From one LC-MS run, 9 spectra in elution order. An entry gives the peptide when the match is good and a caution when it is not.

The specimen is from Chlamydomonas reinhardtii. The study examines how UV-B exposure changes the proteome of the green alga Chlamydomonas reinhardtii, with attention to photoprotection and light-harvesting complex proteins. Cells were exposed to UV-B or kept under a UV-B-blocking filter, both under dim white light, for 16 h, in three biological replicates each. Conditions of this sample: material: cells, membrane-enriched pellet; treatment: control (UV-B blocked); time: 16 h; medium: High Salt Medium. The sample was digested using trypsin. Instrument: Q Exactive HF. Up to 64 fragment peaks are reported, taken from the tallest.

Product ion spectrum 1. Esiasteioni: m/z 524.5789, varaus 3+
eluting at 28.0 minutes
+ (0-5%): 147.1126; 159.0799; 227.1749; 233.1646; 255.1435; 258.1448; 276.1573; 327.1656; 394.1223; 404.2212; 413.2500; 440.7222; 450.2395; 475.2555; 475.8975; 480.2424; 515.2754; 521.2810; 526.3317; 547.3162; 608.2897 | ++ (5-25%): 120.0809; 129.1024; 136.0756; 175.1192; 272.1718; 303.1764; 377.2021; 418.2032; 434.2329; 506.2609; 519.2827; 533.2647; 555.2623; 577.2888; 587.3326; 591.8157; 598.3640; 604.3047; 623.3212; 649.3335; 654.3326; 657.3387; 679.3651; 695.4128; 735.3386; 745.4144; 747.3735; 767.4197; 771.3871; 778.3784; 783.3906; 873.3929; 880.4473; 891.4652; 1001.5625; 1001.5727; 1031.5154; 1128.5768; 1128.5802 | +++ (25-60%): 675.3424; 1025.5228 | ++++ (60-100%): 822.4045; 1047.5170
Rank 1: DDYLNAPGETYSVK [0.90]
Protein: Plastocyanin, chloroplastic (PETE, P18068)
Order taken from the database: D1-Y3, N5-A6, G8-V13
Fragment ions:
y1-H2O 129.1024
imm. Y 136.0756
y1 147.1126
b3 394.1223
y8++ 440.7222
y10++ 533.2647
y7 783.3906
y8 880.4473
y10-H2O 1047.5170

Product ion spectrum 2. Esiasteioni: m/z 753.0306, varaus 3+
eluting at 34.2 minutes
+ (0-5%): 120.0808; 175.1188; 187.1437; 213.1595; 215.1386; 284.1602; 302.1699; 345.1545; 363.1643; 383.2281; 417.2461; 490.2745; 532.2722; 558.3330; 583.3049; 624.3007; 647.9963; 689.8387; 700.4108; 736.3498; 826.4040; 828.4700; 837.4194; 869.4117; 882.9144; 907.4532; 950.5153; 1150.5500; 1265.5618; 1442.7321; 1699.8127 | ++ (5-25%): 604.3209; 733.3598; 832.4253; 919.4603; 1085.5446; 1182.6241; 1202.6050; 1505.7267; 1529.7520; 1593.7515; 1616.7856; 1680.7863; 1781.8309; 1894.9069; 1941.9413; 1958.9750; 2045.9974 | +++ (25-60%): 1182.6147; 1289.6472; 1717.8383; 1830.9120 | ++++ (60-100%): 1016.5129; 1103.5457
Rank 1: FSQLTSSQLDTVM(ox)RDDLER [0.99]
Order taken from the database: F1-Q3, S7-Q8, L9-D10, T11-D15, L17-E18
Fragment ions:
imm. F 120.0808
y1 175.1188
b3-H2O 345.1545
b3 363.1643
y3 417.2461
y4 532.2722
y11++ 689.8387
y15-NH3++ 882.9144
y9 1150.5500
b12-H2O 1289.6472
y13-CH4SO 1529.7520
y13 1593.7515
y14-CH4SO 1616.7856
y14 1680.7863
y15-CH4SO 1717.8383
y15 1781.8309
y16-CH4SO 1830.9120
y16 1894.9069
y17-CH4SO 1958.9750
y18-CH4SO 2045.9974
Probably mixed in: TLSVSPSVENPAFR (2+, m/z 752.39): b2 215.1386, b3 302.1699, y4 490.2745, y5 604.3209, y6 733.3598, y7 832.4253, y8 919.4603, y9 1016.5129, y10 1103.5457

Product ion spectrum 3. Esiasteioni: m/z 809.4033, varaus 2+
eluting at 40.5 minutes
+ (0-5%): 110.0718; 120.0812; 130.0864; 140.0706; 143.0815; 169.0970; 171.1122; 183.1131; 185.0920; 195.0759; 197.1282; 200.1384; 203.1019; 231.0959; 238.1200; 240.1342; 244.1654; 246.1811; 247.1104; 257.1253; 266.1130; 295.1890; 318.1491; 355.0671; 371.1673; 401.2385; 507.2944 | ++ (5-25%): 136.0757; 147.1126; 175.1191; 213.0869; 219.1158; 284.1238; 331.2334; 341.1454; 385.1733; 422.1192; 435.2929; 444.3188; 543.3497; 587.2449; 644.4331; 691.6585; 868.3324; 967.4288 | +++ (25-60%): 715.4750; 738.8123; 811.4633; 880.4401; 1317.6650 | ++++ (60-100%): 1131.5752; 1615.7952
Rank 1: ETAGQDDDAASLLLAK [0.90]
Protein: Uncharacterized protein (CHLRE_11g477850v5, A0A2K3D8G2)
Order taken from the database: E1-T2, A3-Q5, D6-A9, S11-L12, L14-A15
Fragment ions:
y1-NH3 130.0864
y1 147.1126
y2-H2O 200.1384
a2 203.1019
b2-H2O 213.0869
b2 231.0959
int. AGQ 257.1253
b3-H2O 284.1238
y3 331.2334
b4-H2O 341.1454
y4 444.3188
y6 644.4331
y7 715.4750
y11 1131.5752

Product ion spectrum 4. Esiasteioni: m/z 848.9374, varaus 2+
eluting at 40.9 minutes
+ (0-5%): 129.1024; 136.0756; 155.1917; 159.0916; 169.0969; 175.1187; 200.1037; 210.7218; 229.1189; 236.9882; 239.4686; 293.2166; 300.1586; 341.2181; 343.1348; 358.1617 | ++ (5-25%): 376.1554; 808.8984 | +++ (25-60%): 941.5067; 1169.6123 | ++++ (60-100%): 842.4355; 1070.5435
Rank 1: VAVEEVEVPEEVAAAR [0.90]
Protein: RRM domain-containing protein (CHLRE_14g633400v5, A0A2K3CZ00)
Order taken from the database: V1-E5, P9-A15
Fragment ions:
y1 175.1187
int. VE 229.1189
int. VEE 358.1617
y8 842.4355
y9 941.5067
y10 1070.5435
y11 1169.6123

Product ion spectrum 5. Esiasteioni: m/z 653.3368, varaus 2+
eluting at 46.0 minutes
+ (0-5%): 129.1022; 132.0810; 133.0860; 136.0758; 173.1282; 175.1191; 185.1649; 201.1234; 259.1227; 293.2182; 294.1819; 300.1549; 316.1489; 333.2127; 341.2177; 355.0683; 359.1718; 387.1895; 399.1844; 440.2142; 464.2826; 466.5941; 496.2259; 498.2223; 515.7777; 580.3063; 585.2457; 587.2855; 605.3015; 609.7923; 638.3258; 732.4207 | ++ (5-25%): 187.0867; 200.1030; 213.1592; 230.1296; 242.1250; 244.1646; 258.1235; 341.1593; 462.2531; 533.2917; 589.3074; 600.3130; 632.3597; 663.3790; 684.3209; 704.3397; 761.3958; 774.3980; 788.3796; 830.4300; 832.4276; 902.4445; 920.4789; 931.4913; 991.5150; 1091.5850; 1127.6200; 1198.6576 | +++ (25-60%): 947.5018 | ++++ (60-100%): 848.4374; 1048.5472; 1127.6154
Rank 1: AWTVSEVAESVK [0.99]
Protein: Uncharacterized protein (CHLRE_06g294950v5, A0A2K3DQI2)
Order taken from the database: A1-W2, S10-K12
Fragment ions:
y1-H2O 129.1022
int. TV-CO 173.1282
int. TV 201.1234
a2 230.1296
b2 258.1235
int. EVA 300.1549
int. VSE 316.1489
y3 333.2127
b3-H2O 341.1593
b3 359.1718
int. SEVA 387.1895
y4 462.2531
y10-H2O++ 515.7777
y5 533.2917
y6 632.3597
y7 761.3958
y8-H2O 830.4300
y8 848.4374
y9 947.5018
y10 1048.5472
Probably mixed in: VLVAEQGAAGLFK (2+, m/z 651.87): b2 213.1592, y2 294.1819, y4 464.2826, y7 663.3790, y9 920.4789, y10 991.5150

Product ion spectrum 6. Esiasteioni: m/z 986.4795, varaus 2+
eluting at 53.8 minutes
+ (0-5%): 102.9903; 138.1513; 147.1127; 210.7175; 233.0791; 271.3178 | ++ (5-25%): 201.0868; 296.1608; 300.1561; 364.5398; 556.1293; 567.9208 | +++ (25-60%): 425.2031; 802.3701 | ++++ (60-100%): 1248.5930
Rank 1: (pyro)-QLAEVEADLNAKEESQSK [0.60]
Fragment ions:
y1 147.1127
int. AE 201.0868
b3 296.1608
int. AEV 300.1561
b4 425.2031
y11 1248.5930

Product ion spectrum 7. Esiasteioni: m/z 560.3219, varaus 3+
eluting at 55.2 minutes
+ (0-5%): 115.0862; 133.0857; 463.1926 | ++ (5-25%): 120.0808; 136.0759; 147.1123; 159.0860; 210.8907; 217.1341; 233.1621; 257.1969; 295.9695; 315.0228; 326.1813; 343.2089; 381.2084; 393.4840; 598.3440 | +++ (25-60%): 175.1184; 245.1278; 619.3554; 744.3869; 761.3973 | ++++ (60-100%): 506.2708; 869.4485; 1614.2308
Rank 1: IKEGAVLVSYLYPAR [0.90]
Protein: NAD(P) transhydrogenase, mitochondrial (CHLRE_01g054500v5, A8JCP5)
Order taken from the database: I1-V8, S9-Y10, P13-A14
Fragment ions:
imm. Y 136.0759
y1 175.1184
y4-NH3++ 245.1278
y3-NH3 326.1813
y3 343.2089
y4 506.2708
y5 619.3554
y7 869.4485

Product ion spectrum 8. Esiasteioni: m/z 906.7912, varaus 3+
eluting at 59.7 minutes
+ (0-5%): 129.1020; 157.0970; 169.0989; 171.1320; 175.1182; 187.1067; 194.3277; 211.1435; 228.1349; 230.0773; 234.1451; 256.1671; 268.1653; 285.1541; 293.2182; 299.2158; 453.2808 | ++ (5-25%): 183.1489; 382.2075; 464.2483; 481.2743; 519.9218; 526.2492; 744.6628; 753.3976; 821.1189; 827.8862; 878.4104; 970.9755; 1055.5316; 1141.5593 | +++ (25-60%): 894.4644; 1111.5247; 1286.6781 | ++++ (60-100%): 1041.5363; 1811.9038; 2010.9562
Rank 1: AGVPLGNVAALTGSDNAVKEAQEYESK [0.90]
Protein: Glucosamine/galactosamine-6-phosphate isomerase domain-containing protein (CHLRE_08g370650v5, A0A2K3DH97)
Order taken from the database: A1-V3, P4-N7, A9-L11, G13-V18, K19-E23, Y24-E25, S26-K27
Fragment ions:
y1-H2O 129.1020
b3 228.1349
y2 234.1451
int. AAL 256.1671
int. PLG 268.1653
int. LGN 285.1541
int. PLGN 382.2075
int. PLGNV 481.2743
y4 526.2492
y15++ 827.8862
y16++ 878.4104
y20++ 1055.5316
y9 1111.5247
y19 2010.9562

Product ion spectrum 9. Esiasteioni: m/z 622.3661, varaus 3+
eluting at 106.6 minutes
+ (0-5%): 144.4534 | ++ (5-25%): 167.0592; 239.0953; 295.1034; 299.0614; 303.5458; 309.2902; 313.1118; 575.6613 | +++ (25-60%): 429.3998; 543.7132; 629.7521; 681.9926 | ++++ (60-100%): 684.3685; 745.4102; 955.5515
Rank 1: IDAIRDIIPILEQVTR [0.60]
Fragment ions:
b6 684.3685
y6 745.4102
y8 955.5515